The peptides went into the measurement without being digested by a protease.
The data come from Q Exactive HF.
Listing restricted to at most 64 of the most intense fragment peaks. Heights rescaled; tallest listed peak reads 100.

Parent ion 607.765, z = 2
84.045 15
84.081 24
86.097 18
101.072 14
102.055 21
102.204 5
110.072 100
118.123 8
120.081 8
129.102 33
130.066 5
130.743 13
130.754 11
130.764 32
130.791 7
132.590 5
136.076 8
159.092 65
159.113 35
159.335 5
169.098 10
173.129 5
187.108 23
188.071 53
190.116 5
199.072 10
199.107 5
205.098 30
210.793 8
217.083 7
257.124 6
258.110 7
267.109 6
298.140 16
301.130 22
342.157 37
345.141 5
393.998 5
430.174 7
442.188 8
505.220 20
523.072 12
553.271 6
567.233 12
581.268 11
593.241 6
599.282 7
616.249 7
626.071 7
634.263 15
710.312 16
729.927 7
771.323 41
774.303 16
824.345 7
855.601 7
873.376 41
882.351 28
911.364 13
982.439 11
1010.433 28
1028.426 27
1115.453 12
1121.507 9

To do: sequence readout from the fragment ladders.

Precursor record: m/z 607.765 | charge 2+ | neutral mass 1213.515 Da.

y ladder (C-terminus first), start = water + proton (19.018):
y1 205.098: +186.080 = W
y2 342.157: +137.059 = H
y3 505.220: +163.063 = Y
y4 634.263: +129.043 = E
y5 771.323: +137.060 = H
y7 1028.426: +257.103 = possibly A + W, or E + Q (order not shown)
y8 1115.453: +87.027 = S
Last y -> MH+ (whole peptide): 99.07 = V

We read the b series from the N-terminus, starting from a proton (1.007):
b2 187.108: +186.101 = possibly S + V (order not shown)
b? 581.268: +394.160 = residues left unassigned
b? 710.312: +129.044 = E
b? 873.376: +163.064 = Y
b? 1010.433: +137.057 = H
Last b ion to whole peptide (MH+, less water): 186.08 = W

From these steps alone: VS{257.103}HEYHW.

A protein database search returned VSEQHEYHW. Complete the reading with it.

The gap of 257.103 is EQ, calculated 257.101.
The whole peptide comes to 1213.515 Da, against 1213.515 measured.

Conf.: 99%
Annotated peaks: {"205.10": "y1", "342.16": "y2", "505.22": "y3", "634.26": "y4", "771.32": "y5", "1028.43": "y7", "1115.45": "y8", "187.11": "b2", "581.27": "b5", "710.31": "b6", "873.38": "b7", "1010.43": "b8", "616.25": "y4-18", "882.35": "y6-17", "169.10": "b2-18", "298.14": "b3-18", "159.11": "a2", "553.27": "a5", "982.44": "a8", "199.07": "int SE-18", "217.08": "int SE", "258.11": "int EQ", "267.11": "int HE", "301.13": "int YH", "345.14": "int SEQ", "430.17": "int HEY", "567.23": "int HEYH", "84.05": "immonium E-18", "101.07": "immonium Q", "102.06": "immonium E", "110.07": "immonium H", "136.08": "immonium Y", "159.09": "immonium W"}